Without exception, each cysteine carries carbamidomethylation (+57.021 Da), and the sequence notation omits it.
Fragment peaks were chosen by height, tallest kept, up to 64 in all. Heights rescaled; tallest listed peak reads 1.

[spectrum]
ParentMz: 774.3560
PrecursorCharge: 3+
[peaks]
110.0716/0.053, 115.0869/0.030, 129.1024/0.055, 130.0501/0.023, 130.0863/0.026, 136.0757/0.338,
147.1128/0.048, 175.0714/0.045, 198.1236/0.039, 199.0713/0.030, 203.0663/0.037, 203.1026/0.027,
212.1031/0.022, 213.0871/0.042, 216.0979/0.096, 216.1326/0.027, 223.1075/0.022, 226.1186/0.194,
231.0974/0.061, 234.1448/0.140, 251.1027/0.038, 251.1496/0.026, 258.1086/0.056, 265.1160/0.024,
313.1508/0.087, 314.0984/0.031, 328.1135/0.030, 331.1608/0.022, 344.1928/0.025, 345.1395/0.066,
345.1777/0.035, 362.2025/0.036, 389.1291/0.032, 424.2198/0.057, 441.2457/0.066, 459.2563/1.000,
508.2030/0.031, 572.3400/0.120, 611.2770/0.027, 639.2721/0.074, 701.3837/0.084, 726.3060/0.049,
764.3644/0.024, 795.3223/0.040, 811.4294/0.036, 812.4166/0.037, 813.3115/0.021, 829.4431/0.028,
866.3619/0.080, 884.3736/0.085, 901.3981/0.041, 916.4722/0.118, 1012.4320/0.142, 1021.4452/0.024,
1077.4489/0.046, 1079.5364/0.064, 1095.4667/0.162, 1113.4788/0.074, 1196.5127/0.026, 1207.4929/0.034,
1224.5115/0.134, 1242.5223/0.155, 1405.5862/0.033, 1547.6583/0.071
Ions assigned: 110.07: Imm-H; 129.10: y(1)-H2O; 130.09: y(1)-NH3; 136.08: Imm-Y; 147.11: y(1); 175.07: a(2); 198.12: int. PQ-CO; 203.07: b(2); 203.10: int. TE-CO; 213.09: int. TE-H2O; 216.10: int. SQ; 216.13: y(2)-H2O; 223.11: int. YS-CO; 226.12: int. PQ; 231.10: int. TE; 234.14: y(2); 251.10: int. YS; 251.15: int. IH; 258.11: int. QE; 313.15: int. PQS; 314.10: b(3)-H2O; 344.19: y(3)-H2O; 345.14: int. SQE; 345.18: y(3)-NH3; 362.20: y(3); 389.13: b(4); 441.25: y(4)-H2O; 459.26: y(4); 508.20: int. EYSQ; 572.34: y(5); 611.28: a(6); 639.27: b(6); 701.38: y(6); 726.31: b(7); 795.32: b(8)-H2O; 811.43: y(7)-H2O; 812.42: y(7)-NH3; 829.44: y(7); 866.36: b(9)-H2O; 884.37: b(9); 916.47: y(8); 1012.43: b(10); 1079.54: y(9); 1095.47: b(11)-H2O; 1113.48: b(11); 1224.51: b(12)-H2O; 1242.52: b(12); 1405.59: b(13)
Proposed peptide: DSEGIHSSAQTEYSQEIPQSK (99%)
PTMs: none
Calculated mass: 2320.0455 Da
Share of listed intensity explained: 89%
Backbone bonds with an ion: 16 of 20
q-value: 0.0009
Protein match: 5'-AMP-activated protein kinase subunit beta-1 (LOC118265089, A0A2H1X3J5)
Protein's organism: Spodoptera frugiperda
Precursor neutral mass: 2320.046 Da

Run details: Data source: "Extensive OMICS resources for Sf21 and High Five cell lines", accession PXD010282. Species in the dataset: Spodoptera frugiperda and Trichoplusia ni. Sample details: strain: Sf21; material: cells; extract: tryptic peptides, high pH reversed-phase prefractionated; method: MaxQuant Andromeda peak list, HCD FTMS. The proteins underwent trypsin digestion. Note that fragments of known charge are reported as if singly charged.